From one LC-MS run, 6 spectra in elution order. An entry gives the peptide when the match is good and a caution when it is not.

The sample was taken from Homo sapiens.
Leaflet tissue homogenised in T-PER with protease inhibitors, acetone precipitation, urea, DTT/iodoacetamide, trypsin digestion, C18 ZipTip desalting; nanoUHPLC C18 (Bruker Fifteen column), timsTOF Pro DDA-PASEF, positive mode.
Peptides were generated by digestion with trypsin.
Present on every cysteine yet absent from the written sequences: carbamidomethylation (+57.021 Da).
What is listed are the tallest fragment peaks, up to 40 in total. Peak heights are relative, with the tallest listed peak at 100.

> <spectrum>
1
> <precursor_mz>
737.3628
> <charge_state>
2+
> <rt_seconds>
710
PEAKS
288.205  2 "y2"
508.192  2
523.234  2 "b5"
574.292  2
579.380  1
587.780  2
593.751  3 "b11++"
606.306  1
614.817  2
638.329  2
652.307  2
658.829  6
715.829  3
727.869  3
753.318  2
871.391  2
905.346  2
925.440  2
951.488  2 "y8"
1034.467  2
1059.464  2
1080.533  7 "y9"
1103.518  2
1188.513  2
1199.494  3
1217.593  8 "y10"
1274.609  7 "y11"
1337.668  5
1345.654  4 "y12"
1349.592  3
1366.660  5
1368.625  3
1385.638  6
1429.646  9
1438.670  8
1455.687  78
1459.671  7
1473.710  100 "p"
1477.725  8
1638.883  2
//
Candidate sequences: {"QAGHEQSGVYELR": 0.90}

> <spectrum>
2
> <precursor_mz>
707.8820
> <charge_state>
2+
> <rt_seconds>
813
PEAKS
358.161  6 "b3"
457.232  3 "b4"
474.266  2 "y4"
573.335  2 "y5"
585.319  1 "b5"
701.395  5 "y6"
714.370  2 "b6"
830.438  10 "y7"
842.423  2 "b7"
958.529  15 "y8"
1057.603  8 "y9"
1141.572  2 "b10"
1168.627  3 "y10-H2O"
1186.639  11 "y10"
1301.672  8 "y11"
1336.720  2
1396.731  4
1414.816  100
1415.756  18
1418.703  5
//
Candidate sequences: {"LDEVKEQVAEVR": 0.99}

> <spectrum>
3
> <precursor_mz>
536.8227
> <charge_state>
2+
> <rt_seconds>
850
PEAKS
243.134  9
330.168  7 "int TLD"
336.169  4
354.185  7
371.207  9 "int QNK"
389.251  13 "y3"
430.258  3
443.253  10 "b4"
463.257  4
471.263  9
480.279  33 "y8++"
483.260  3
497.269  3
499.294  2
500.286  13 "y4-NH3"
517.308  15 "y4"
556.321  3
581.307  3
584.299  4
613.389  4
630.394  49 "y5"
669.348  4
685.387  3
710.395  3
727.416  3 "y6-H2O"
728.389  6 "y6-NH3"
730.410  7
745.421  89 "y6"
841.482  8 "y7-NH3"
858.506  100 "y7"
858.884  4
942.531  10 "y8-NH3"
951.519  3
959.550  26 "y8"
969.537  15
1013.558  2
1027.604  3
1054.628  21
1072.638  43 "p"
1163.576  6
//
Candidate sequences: {"LTLDIQNKK": 0.99}

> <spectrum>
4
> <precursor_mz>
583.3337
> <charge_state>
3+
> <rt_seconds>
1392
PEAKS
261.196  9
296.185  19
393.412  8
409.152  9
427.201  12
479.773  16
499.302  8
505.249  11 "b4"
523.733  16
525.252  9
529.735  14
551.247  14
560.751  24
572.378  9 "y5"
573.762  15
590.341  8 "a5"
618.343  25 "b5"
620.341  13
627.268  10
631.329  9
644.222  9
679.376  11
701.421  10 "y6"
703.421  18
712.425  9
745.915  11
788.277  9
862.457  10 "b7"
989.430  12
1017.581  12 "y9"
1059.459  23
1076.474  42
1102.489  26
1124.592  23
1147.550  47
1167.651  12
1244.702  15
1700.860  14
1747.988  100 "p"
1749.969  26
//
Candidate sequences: {"GRQYLIMGKEALQIK": 0.90}

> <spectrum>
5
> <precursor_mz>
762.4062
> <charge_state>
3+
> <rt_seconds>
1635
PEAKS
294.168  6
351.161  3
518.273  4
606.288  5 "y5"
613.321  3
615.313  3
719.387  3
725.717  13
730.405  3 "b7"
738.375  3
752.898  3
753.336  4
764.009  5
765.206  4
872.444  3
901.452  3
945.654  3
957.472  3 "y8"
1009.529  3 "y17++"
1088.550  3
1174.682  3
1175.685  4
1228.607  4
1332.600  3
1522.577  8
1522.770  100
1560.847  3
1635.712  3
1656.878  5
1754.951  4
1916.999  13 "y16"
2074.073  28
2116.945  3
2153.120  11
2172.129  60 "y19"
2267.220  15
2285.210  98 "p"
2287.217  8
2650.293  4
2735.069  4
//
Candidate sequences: {"LPGTYVVVLKEETHLSQSER": 0.90}

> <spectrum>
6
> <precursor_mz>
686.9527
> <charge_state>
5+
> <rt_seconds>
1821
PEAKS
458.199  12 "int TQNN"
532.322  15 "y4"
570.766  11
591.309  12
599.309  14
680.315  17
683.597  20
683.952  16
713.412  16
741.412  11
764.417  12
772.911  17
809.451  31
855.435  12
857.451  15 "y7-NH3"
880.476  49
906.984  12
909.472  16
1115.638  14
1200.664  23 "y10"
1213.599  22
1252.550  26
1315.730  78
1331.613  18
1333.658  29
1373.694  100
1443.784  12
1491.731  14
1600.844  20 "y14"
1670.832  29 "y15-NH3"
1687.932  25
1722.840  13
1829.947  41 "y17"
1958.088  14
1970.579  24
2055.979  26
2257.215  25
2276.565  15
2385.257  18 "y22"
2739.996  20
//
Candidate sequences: {"FSSHGCKELENALKAASGTQNNVLRGEPFIR": 0.60}